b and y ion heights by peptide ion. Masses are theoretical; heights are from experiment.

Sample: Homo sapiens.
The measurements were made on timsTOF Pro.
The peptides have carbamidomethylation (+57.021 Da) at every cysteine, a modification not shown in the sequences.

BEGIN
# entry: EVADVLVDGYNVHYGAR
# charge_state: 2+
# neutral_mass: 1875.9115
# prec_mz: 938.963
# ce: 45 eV
|m/z (Th)|Intensity|annotation|
|:---|:---|:---|
|300.155|786|b3+|
|415.182|999|b4+|
|466.241|670|y4+|
|514.251|563|b5+|
|603.300|839|y5+|
|627.335|691|b6+|
|702.368|797|y6+|
|726.403|786|b7+|
|816.411|755|y7+|
|979.474|882|y8+|
|1036.496|457|y9+|
|1151.523|882|y10+|
|1175.558|553|b11+|
|1250.591|436|y11+|
|1363.675|553|y12+|
END

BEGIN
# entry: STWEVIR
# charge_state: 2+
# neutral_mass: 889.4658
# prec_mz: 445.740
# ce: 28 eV
|m/z (Th)|Intensity|annotation|
|:---|:---|:---|
|288.203|79|y2+|
|375.166|185|b3+|
|387.271|220|y3+|
|504.209|75|b4+|
|516.314|888|y4+|
|603.277|54|b5+|
|702.393|999|y5+|
|803.441|161|y6+|
END

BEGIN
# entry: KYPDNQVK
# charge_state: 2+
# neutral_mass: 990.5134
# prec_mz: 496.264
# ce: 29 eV
|m/z (Th)|Intensity|annotation|
|:---|:---|:---|
|488.283|271|y4+|
|603.310|225|y5+|
|700.362|999|y6+|
|746.347|71|b6+|
|863.426|187|y7+|
END

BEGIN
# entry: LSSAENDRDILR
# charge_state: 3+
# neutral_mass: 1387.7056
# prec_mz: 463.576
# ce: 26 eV
|m/z (Th)|Intensity|annotation|
|:---|:---|:---|
|394.225|480|y6++|
|401.287|222|y3+|
|515.767|383|y8++|
|516.314|228|y4+|
|551.286|373|y9++|
|594.802|999|y10++|
|638.318|692|y11++|
|873.406|170|b8+|
|988.433|264|b9+|
|1101.517|249|b10+|
END

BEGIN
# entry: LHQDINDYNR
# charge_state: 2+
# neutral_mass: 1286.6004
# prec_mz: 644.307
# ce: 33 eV
|m/z (Th)|Intensity|annotation|
|:---|:---|:---|
|251.150|388|b2+|
|379.209|439|b3+|
|452.225|700|y3+|
|494.236|331|b4+|
|794.379|185|y6+|
|836.390|458|b7+|
|909.406|541|y7+|
|999.453|999|b8+|
|1037.465|592|y8+|
END

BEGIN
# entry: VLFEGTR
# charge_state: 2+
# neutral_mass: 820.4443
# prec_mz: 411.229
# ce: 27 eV
|m/z (Th)|Intensity|annotation|
|:---|:---|:---|
|276.167|360|y2+|
|333.188|328|y3+|
|360.228|470|b3+|
|462.231|999|y4+|
|609.299|934|y5+|
|722.383|824|y6+|
END

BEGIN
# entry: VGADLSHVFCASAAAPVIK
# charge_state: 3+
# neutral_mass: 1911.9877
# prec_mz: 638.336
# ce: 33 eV
|m/z (Th)|Intensity|annotation|
|:---|:---|:---|
|456.318|999|y4+|
|527.355|490|y5+|
|543.755|825|b10++|
|598.392|546|y6+|
|669.429|360|y7+|
|680.336|335|b7+|
|685.866|838|y13++|
|756.461|546|y8+|
|779.405|372|b8+|
|827.406|403|b17++|
|827.499|577|y9+|
|843.438|397|y16++|
|907.467|552|y18++|
|987.529|428|y10+|
|1086.504|68|b10+|
|1134.598|527|y11+|
|1233.666|385|y12+|
END

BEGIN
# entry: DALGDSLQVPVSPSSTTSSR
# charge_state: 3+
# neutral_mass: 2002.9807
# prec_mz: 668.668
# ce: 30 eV
|m/z (Th)|Intensity|annotation|
|:---|:---|:---|
|450.231|455|y4+|
|551.278|661|y5+|
|824.413|889|y16++|
|852.924|610|y17++|
|909.427|610|y9+|
|909.466|999|y18++|
END

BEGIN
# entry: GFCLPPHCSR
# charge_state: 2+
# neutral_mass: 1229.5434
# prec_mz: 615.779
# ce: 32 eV
|m/z (Th)|Intensity|annotation|
|:---|:---|:---|
|365.128|245|b3+|
|559.241|267|y4+|
|656.293|722|y5+|
|753.346|999|y6+|
|866.430|167|y7+|
END